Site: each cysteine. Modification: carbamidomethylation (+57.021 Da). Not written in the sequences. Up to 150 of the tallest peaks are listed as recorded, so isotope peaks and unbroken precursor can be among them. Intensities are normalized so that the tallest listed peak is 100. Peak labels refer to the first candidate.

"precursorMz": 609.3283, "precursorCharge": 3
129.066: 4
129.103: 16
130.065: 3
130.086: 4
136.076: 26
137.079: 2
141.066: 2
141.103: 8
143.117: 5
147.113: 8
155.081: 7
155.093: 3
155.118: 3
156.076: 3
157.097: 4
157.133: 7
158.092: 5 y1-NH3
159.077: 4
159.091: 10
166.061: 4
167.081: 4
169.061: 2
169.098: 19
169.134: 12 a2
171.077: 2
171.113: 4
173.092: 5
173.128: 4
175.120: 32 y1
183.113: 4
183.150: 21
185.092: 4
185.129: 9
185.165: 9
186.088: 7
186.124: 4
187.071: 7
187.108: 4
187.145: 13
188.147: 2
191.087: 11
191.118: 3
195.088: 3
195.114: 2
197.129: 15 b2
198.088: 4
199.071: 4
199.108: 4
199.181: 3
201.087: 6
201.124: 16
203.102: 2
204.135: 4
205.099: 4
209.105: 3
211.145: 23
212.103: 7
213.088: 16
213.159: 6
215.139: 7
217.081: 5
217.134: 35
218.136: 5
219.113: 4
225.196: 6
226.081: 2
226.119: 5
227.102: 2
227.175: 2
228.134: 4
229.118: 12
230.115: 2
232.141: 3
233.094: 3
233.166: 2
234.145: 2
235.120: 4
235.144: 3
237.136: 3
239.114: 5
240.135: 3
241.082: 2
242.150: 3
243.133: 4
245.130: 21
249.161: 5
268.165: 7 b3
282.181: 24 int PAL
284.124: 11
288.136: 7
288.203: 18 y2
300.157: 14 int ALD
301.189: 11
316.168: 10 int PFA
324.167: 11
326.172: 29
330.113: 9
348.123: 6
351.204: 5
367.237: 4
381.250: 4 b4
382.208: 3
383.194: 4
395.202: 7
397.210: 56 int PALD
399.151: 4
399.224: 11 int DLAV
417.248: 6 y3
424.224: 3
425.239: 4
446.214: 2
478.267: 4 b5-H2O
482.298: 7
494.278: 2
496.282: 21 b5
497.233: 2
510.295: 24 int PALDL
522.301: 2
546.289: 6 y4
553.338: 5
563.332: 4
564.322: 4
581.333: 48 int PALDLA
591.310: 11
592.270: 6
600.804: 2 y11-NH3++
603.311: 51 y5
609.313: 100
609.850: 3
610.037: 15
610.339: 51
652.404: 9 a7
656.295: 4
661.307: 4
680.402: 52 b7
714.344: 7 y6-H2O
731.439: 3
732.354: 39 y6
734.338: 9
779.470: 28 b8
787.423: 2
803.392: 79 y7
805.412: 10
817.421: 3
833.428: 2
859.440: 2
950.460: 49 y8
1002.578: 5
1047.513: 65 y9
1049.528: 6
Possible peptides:
1) VPALDLAVPFAEGEEIR, 0.99
Modifications: none
Mass error: +0.5 ppm
Share of listed intensity explained: 44%
Bond coverage: 14 of 16
Protein: Histidine N-alpha-methyltransferase (egtD, A0ABY3YV46)
Protein positions: 262-278
Species: Streptomyces rimosus
Measured neutral mass: 1824.963 Da

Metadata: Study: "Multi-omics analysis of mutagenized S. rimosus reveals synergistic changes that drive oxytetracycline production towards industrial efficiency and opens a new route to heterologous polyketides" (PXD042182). Sampled organism(s): Streptomyces rimosus subsp. rimosus. Experimental condition: material: cells. Protease for the digest: trypsin. Instrument | Q Exactive HF. Multiply charged fragments may be listed at their singly charged m/z, since the data were charge-deconvoluted.